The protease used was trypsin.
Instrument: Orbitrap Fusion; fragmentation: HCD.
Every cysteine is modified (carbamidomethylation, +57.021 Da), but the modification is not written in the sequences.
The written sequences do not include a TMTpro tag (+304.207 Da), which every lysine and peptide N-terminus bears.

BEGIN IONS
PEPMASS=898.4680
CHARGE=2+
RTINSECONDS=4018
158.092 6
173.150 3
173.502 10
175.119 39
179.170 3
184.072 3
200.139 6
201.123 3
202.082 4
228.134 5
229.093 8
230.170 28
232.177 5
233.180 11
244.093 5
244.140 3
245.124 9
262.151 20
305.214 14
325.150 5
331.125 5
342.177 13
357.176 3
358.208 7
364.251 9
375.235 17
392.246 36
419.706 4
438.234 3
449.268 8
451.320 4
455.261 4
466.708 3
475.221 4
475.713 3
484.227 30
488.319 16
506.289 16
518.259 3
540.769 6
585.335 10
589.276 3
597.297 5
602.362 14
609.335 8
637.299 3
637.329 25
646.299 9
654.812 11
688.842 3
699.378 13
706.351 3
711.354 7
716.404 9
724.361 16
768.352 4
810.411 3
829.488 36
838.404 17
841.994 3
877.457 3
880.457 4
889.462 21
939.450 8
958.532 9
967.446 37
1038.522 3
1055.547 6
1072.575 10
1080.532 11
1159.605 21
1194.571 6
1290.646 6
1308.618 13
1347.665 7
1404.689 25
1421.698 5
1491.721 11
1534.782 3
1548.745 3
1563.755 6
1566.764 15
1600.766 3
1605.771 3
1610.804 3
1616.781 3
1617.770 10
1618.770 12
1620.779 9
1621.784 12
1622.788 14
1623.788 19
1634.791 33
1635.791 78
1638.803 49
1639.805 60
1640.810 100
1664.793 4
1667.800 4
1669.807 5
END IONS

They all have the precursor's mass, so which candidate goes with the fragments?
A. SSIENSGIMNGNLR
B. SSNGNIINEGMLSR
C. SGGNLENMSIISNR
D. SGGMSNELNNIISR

Option D.

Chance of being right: 99%
Fragment ions: 175.119: y1, 262.151: y2, 375.235: y3, 488.319: y4, 602.362: y5, 716.404: y6, 829.488: y7, 958.532: y8, 1072.575: y9, 1159.605: y10, 1290.646: y11, 1347.665: y12, 1404.689: y13, 392.246: b1, 449.268: b2, 506.289: b3, 637.329: b4, 724.361: b5, 838.404: b6, 967.446: b7, 1080.532: b8, 1194.571: b9, 1308.618: b10, 1421.698: b11, 1534.782: b12, 158.092: y1-NH3, 244.140: y2-H2O, 245.124: y2-NH3, 358.208: y3-NH3, 585.335: y5-NH3, 699.378: y6-NH3, 1055.547: y9-NH3, 706.351: b5-H2O, 364.251: a1, 609.335: a4, 810.411: a6, 939.450: a7, 889.462: precursor-H2O^2, 184.072: int SN-H2O, 200.139: int LN-CO, 201.123: int IS, 202.082: int SN, 228.134: int LN, 229.093: int NN, 244.093: int NE, 331.125: int SNE, 342.177: int LNN, 357.176: int NEL, 455.261: int LNNI, 305.214: intact tag